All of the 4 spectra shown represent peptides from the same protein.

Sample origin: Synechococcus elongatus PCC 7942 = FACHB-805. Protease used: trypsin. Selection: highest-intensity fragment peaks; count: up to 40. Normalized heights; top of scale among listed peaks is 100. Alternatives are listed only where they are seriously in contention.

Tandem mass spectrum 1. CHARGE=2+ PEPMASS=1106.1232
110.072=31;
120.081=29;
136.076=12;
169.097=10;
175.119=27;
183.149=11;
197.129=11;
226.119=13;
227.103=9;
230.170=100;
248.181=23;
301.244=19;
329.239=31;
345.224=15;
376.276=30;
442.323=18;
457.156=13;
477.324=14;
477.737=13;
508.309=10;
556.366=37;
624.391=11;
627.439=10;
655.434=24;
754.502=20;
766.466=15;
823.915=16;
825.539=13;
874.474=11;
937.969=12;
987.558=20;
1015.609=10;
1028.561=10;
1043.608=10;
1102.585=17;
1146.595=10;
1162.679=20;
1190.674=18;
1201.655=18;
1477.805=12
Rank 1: [+229.1629]-VLNVVATAADFDAAFTK[+229.1629]
How sure: 0.99
Peak assignments:
- whole tag, 230.170
- b3, 556.366
- b1, 329.239
- y1, 376.276
- immonium F, 120.081
- b4, 655.434
- b5, 754.502
- a1, 301.244
- b2, 442.323
- y5, 766.466
- y2, 477.324
- b6, 825.539
- y3, 624.391
- a4, 627.439
- y7, 1028.561
Apparently also in the isolation window: [+229.1629]-IRETNSLFPEDDIDEIVDLSVNQTLGR (3+, m/z 1106.58): y1 175.119, y3 345.224, y8 874.474, y9 987.558, b7 1043.608, y10 1102.585, b8 1190.674, y11 1201.655

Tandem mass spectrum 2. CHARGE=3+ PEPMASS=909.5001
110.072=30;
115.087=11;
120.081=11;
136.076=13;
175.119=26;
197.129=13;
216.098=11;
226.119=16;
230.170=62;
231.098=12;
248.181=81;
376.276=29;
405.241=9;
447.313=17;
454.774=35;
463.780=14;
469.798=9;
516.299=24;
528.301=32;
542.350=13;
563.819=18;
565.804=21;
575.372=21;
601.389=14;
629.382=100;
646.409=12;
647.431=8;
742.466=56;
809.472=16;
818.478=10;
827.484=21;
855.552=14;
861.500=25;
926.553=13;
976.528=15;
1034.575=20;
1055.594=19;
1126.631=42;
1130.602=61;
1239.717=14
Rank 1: [+229.1629]-LAQSPTVEAIVC[+57.0215]VPGNGGTAGAAK[+229.1629]
How sure: 0.99
Peak assignments:
- b4, 629.382
- whole tag, 230.170
- b9, 1126.631
- y1, 376.276
- y8, 861.500
- b6, 827.484
- y4, 575.372
- b8, 1055.594
- y2, 447.313
- b6-H2O, 809.472
- a4, 601.389
- b10, 1239.717
- b7, 926.553
- b3, 542.350
- y5, 646.409
- int GGT, 216.098

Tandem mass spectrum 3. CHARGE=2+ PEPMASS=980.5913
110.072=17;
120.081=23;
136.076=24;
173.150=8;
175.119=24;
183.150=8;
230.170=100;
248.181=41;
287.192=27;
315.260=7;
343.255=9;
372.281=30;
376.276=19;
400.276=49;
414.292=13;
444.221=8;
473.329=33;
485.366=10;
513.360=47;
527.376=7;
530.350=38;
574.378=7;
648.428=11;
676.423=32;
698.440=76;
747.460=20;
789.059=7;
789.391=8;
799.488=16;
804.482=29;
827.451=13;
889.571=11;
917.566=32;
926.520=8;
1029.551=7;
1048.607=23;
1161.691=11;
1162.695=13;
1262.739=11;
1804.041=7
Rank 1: [+229.1629]-GILYAGLMLTPAGPK[+229.1629]
How sure: 0.99
Peak assignments:
- whole tag, 230.170
- y5, 698.440
- b2, 400.276
- b3, 513.360
- y3, 530.350
- y2, 473.329
- b4, 676.423
- b7, 917.566
- a2, 372.281
- b6, 804.482
- b1, 287.192
- immonium Y, 136.076
- b8, 1048.607
- b5, 747.460
- y1, 376.276
- y6, 799.488
- b9 isotope, 1162.695
- a7, 889.571
- a4, 648.428
- b9, 1161.691
- b10, 1262.739
- a3, 485.366

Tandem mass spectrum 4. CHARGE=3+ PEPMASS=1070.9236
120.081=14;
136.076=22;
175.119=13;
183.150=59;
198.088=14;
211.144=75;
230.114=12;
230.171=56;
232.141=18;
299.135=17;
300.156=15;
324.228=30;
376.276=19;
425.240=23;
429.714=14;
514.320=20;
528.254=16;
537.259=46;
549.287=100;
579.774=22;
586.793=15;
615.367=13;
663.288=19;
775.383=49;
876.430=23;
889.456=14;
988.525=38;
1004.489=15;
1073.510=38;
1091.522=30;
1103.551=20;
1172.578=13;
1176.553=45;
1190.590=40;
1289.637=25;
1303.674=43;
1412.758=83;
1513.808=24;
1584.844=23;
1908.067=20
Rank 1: [+229.1629]-FGDPETQSVLPLLATPLVDVLLAC[+57.0215]AEGR
How sure: 0.90
Peak assignments:
- b3, 549.287
- y13, 1412.758
- int LP, 211.144
- int LP-CO, 183.150
- whole tag, 230.171
- b5, 775.383
- b10, 1303.674
- b9, 1190.590
- b8-H2O, 1073.510
- y9, 988.525
- b8, 1091.522
- int LPL, 324.228
- b12, 1513.808
- b6, 876.430
- y15, 1584.844
- int PLVD, 425.240
- y10, 1103.551
- y18, 1908.067
- y6, 663.288
- y2, 232.141
- b7, 1004.489
- y8, 889.456
- immonium F, 120.081
- y1, 175.119
- b9-H2O, 1172.578
- int TQ, 230.114

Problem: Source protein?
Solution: Phosphoribosylamine--glycine ligase (purD, Q31PR4).

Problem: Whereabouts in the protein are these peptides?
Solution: LAQSPTVEAIVCVPGNGGTAGAAK (19-42), GILYAGLMLTPAGPK (267-281), FGDPETQSVLPLLATPLVDVLLACAEGR (289-316), VLNVVATAADFDAAFTK (382-398).

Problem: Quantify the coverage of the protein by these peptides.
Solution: Coverage: 84 of 433 residues, 19%.